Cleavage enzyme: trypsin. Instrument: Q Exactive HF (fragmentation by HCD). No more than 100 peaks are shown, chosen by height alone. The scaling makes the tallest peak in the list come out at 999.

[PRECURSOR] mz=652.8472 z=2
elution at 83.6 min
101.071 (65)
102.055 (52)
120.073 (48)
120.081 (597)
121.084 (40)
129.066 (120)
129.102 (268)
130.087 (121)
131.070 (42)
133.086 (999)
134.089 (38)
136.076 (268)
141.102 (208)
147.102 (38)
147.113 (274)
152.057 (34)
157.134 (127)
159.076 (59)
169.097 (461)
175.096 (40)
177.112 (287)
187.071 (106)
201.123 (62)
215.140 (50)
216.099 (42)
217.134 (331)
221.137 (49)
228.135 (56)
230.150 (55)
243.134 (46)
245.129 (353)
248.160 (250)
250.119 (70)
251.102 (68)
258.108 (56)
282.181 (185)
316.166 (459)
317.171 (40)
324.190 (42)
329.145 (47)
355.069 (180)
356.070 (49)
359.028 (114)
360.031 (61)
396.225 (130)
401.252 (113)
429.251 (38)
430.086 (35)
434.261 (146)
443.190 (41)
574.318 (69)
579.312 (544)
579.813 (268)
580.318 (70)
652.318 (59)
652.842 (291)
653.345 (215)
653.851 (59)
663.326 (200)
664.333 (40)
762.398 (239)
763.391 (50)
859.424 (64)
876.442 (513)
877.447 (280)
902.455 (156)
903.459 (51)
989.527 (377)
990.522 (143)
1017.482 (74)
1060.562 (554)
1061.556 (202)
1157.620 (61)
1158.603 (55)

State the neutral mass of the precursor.
Take the m/z, subtract 1.00728, multiply what remains by 2, and you get 1303.680 Da.

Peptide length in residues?
A total of 12 residues.

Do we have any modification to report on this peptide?
No.

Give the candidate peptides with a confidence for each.
FPAINVNDSVTK
Confidence in the match: firm

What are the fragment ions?
120.081 imm(F), 121.084 imm(F) isotope, 129.102 y1-H2O, 130.087 y1-NH3, 141.102 internal PA-CO, 147.113 y1, 169.097 internal PA, 201.123 internal VT, 217.134 a2, 228.135 internal IN, 230.150 y2-H2O, 245.129 b2, 248.160 y2, 282.181 internal PAI, 316.166 b3, 317.171 b3 isotope, 329.145 internal VND, 396.225 internal PAIN, 401.252 a4, 429.251 b4, 434.261 y4, 443.190 internal NVND, 579.312 y11^2+, 579.813 y11^2+ isotope, 580.318 y11^2+ 2nd isotope, 652.842 p^2+, 653.345 p^2+ isotope, 653.851 p^2+ 2nd isotope, 663.326 y6, 664.333 y6 isotope, 762.398 y7, 859.424 y8-NH3, 876.442 y8, 877.447 y8 isotope, 989.527 y9, 990.522 y9 isotope, 1060.562 y10, 1061.556 y10 isotope, 1157.620 y11